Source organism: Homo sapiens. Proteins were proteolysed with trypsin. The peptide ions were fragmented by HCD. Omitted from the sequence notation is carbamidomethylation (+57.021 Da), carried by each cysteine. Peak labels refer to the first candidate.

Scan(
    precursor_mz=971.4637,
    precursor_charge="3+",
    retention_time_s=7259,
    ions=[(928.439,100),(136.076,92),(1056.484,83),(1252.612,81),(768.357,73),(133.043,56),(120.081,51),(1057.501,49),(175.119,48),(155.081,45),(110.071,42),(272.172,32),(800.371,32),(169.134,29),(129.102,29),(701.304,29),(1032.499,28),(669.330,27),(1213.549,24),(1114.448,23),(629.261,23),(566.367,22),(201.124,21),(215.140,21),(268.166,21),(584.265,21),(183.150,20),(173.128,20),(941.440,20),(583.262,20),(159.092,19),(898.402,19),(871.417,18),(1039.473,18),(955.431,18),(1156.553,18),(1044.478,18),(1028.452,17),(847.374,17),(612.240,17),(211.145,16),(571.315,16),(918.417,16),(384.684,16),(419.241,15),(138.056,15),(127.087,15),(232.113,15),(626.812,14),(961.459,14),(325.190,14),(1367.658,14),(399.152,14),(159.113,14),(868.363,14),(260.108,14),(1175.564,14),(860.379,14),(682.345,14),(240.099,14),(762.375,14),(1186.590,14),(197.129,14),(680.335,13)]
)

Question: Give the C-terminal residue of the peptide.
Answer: R = arginine.

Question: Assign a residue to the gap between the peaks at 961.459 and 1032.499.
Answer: The gap amounts to 71.040; the matching residue is alanine (A) at residue mass 71.037.

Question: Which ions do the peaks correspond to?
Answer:
| m/z | ion |
|---|---|
| 120.081 | immonium F |
| 127.087 | PG-CO internal |
| 133.043 | immonium C(cam) |
| 136.076 | immonium Y |
| 155.081 | PG internal |
| 173.128 | IS-CO internal |
| 175.119 | y1 |
| 197.129 | b2-H2O |
| 201.124 | IS internal |
| 215.140 | b2 |
| 260.108 | GAM internal |
| 268.166 | PGI internal |
| 272.172 | y2 |
| 325.190 | PVQ internal |
| 419.241 | y3 |
| 571.315 | b5 |
| 626.812 | y11++ |
| 669.330 | y5 |
| 800.371 | y6 |
| 871.417 | y7 |
| 928.439 | y8 |
| 961.459 | b8 |
| 1032.499 | b9 |
| 1039.473 | y9-NH3 |
| 1056.484 | y9 |
| 1186.590 | b11 |
| 1252.612 | y11 |

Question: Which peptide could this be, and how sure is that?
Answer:
1. LTEQVFNEAPGISCNPVQGAMYSFPR (confidence 0.99)